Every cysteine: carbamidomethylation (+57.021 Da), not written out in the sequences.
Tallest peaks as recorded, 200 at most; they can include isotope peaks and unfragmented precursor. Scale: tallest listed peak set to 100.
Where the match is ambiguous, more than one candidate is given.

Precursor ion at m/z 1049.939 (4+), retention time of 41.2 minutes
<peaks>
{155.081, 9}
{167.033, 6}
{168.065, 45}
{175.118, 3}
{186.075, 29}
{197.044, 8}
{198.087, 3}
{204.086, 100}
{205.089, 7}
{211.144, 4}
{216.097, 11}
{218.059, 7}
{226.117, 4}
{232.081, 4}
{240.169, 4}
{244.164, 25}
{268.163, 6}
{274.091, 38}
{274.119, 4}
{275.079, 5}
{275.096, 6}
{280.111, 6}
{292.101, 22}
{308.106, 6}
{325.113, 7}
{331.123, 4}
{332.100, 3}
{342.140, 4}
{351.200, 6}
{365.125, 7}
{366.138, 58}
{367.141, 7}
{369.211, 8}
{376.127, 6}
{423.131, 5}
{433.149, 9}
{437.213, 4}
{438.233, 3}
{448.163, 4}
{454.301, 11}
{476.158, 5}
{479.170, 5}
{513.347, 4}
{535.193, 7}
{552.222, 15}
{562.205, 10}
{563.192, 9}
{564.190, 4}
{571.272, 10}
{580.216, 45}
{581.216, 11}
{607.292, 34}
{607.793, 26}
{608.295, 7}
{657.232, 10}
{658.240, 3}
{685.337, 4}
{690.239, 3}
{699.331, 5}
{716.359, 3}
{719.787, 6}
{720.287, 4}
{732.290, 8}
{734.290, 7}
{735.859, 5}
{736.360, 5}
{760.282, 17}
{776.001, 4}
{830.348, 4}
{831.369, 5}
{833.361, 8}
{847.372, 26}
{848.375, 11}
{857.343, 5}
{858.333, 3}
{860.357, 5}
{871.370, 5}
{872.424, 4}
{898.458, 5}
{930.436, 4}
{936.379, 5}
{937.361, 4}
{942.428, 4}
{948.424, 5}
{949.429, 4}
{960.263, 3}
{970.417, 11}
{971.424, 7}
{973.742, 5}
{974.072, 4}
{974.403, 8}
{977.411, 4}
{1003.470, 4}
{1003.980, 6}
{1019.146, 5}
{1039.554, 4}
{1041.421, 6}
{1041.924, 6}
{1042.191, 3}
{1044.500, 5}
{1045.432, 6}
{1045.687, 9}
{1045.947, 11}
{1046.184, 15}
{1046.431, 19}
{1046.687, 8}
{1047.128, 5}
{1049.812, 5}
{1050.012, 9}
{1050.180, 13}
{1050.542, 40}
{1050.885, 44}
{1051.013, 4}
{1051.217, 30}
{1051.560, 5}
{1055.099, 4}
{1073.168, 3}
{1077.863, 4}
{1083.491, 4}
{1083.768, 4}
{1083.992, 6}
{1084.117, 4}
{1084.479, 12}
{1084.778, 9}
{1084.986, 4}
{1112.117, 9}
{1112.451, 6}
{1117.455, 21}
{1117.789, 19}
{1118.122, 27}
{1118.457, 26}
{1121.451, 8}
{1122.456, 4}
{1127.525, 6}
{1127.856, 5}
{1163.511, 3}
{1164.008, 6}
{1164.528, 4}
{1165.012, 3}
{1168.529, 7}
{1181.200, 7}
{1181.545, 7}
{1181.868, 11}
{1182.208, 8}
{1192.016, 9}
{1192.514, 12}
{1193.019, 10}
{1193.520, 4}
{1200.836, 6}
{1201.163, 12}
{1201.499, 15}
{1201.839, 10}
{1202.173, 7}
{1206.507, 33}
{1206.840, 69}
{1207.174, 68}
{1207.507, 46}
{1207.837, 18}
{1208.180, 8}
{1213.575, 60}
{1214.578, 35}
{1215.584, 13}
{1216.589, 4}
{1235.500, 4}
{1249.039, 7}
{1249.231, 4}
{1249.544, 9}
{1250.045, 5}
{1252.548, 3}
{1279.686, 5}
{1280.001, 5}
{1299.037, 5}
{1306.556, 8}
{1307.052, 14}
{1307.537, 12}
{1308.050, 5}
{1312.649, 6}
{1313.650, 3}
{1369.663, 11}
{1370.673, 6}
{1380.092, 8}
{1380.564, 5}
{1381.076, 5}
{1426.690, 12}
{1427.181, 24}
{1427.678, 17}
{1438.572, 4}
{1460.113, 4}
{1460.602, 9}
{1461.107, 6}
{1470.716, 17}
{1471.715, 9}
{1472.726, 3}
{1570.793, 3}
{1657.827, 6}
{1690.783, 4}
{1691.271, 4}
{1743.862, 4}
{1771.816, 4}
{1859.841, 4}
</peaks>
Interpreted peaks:
244.164 y2
454.301 y4
898.458 y7
1213.575 y9
607.292 y9++
1312.649 y10
1369.663 y11
685.337 y11++
1470.716 y12
735.859 y12++
1743.862 y15
872.424 y15++
1003.470 y17++
1083.491 y18++
1163.511 y19++
776.001 y19+++
1192.016 y20++
1249.039 y21++
1306.556 y22++
871.370 y22+++
1380.092 y23++
1460.113 y24++
973.742 y24+++
1083.768 y27+++
1117.455 y28+++
1206.507 y31+++
216.097 b2
376.127 b3
433.149 b4
580.216 b5
734.290 b7
847.372 b8
948.424 b9
1438.572 b13
198.087 b2-H2O
562.205 b5-H2O
563.192 b5-NH3
830.348 b8-NH3
552.222 a5
1045.432 p-H2O++++
1045.687 p-NH3++++
268.163 PGI internal
331.123 SDQ internal
332.100 NCG internal
365.125 CGF internal
369.211 PGIT internal
423.131 CFD internal
476.158 PW(+31.99)C internal
479.170 NCGF internal
571.272 PGITSD internal
760.282 PW(+31.99)CFH internal
857.343 PW(+31.99)CFHP internal
564.190 b5-NH3 isotope
581.216 b5 isotope
607.793 y9++ isotope
608.295 y9++ 2nd isotope
736.360 y12++ isotope
848.375 b8 isotope
949.429 b9 isotope
974.072 y24+++ isotope
974.403 y24+++ 2nd isotope
1003.980 y17++ isotope
1045.947 p-NH3++++ isotope
1083.992 y18++ isotope
1117.789 y28+++ isotope
1118.122 y28+++ 2nd isotope
1118.457 y28+++ 3rd isotope
1164.008 y19++ isotope
1192.514 y20++ isotope
1193.019 y20++ 2nd isotope
1193.520 y20++ 3rd isotope
1206.840 y31+++ isotope
1207.174 y31+++ 2nd isotope
1207.507 y31+++ 3rd isotope
1214.578 y9 isotope
1215.584 y9 2nd isotope
1216.589 y9 3rd isotope
1249.544 y21++ isotope
1250.045 y21++ 2nd isotope
1307.052 y22++ isotope
1313.650 y10 isotope
1370.673 y11 isotope
1471.715 y12 isotope
1472.726 y12 2nd isotope
Best hit: TNCGFPGITSDQCFDNGCCFDSSVTGVPW(+31.99)CFHPLPK
Confidence: good, 85%
Close rivals: anything else - speculative, 15%
Modifications: dioxidation on W29
Formula: C180H258N48O59S5
Calculated mass: 4195.7267 Da
Matched intensity: 48%
Bonds covered: 23 of 35

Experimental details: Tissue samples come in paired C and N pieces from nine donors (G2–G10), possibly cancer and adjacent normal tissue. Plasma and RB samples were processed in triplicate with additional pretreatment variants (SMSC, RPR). Proteolytic enzyme: trypsin. Note that fragmentation was by HCD.